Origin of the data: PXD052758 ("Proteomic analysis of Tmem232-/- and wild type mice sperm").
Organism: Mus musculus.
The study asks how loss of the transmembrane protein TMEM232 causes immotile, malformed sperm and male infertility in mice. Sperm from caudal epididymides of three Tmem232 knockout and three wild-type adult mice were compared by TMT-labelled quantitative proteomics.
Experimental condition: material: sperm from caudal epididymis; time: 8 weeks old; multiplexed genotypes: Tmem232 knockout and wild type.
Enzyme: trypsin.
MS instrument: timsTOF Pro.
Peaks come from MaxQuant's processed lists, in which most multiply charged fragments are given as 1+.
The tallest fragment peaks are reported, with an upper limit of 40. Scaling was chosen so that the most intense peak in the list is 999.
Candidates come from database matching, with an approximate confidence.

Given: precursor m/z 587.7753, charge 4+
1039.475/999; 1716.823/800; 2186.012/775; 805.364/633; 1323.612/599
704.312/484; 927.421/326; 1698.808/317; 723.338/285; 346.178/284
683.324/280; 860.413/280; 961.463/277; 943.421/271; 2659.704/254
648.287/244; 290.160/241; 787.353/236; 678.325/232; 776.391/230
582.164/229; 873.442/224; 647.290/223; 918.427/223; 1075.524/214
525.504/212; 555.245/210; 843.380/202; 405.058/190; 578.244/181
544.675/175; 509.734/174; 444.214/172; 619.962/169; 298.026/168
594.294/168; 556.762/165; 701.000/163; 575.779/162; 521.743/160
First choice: YSIMHPGTHVWPHTGPTNC[Carbamidomethyl]R, 90%
Formula: C103H150N32O28S2
Theoretical neutral mass: 2347.0739 Da
Error: -0.8 ppm
Explained intensity: 40%
From protein: Aspartyl/asparaginyl beta-hydroxylase (Asph, Q8BSY0)
Residues: 650-669
Protein's organism: Mus musculus
Order not shown by the fragments: Y1-M4, P6-T8, H9-W11, P12-H13, P16-R20
Annotated peaks:
647.290 → y5
704.312 → y6
805.364 → y7
1039.475 → y9
1716.823 → y15
927.421 → y16^2
444.214 → b8^2
787.353 → y7-H2O
1698.808 → y15-H2O
918.427 → y16-H2O^2
346.178 → b3-H2O